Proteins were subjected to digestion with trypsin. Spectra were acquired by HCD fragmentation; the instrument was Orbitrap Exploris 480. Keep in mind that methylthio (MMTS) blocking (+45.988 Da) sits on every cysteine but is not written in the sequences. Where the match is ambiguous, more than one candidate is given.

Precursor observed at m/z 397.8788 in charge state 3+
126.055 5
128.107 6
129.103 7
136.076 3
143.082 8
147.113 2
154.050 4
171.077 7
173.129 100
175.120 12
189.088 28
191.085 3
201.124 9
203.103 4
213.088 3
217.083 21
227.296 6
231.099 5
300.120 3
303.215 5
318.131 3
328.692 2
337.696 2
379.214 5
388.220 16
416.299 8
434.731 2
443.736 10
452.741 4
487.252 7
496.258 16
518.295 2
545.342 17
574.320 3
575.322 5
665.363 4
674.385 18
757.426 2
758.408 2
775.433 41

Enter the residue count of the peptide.
A total of 10 residues.

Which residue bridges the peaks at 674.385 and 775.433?
The residue mass of threonine (T) is 101.048, which matches the gap of 101.048.

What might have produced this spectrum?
{"SISETEELKR": "very strong"}

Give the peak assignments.
- y1, 175.120
- y2, 303.215
- y3, 416.299
- y4, 545.342
- y5, 674.385
- y5 2+, 337.696
- y6, 775.433
- y6 2+, 388.220
- y7 2+, 452.741
- y8 2+, 496.258
- b2, 201.124
- y5-H2O 2+, 328.692
- y6-H2O, 757.426
- y6-NH3, 758.408
- y6-H2O 2+, 379.214
- y7-H2O 2+, 443.736
- y8-H2O 2+, 487.252
- a2, 173.129
- internal-SE-CO, 189.088
- internal-ET-CO, 203.103
- internal-ET-H2O, 213.088
- internal-SE, 217.083
- internal-ET, 231.099
- internal-SET-H2O, 300.120
- internal-SET, 318.131

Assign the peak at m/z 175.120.
mz=175.120; ion=y1; description=the last residue (R), charge 1+

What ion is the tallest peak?
m/z 173.129 is assigned as a2, that is, the first 2 residues (SI), charge 1+, minus CO.

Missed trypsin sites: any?
Missed after K9; count 1.

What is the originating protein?
Phragmoplastin DRP1C (DRP1C, Q8LF21), residues 441 to 450 (shared; other genes: 3).